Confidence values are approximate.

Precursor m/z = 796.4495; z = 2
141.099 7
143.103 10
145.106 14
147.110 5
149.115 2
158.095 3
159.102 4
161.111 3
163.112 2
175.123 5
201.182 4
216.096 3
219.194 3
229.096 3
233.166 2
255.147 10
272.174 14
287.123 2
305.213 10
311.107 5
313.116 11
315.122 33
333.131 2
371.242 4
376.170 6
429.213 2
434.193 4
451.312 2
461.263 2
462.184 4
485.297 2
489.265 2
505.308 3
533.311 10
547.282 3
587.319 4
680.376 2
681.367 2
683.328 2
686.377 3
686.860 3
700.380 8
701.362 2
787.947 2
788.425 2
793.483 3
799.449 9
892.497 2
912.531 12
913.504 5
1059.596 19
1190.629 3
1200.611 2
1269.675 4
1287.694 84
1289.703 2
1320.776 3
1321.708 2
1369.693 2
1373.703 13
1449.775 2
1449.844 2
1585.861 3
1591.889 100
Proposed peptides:
* (itraq8)-PMFIVNTNVPR: high
Monoisotopic mass: 1590.8859 Da
Error: -0.9 ppm
Bonds covered: 8 of 10
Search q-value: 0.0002
Protein match: Macrophage migration inhibitory factor (MIF, P14174)
Position in protein: 2-12
Taxon: Homo sapiens
Observed mass: 1590.884 Da
Annotation: 158.095 is y1-NH3, 175.123 is y1, 255.147 is y2-NH3, 272.174 is y2, 305.213 is cleaved tag, 371.242 is y3, 429.213 is internal VNTN, 505.308 is a2, 533.311 is b2, 587.319 is y10-NH3++, 680.376 is b3, 700.380 is y6, 787.947 is precursor-NH3++, 799.449 is y7, 912.531 is y8, 1059.596 is y9, 1190.629 is y10

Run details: The sample material stems from Homo sapiens. Sample conditions: strain: Calu-3; material: cells. Enzyme used for proteolysis: trypsin. Spectrometer: TripleTOF 5600.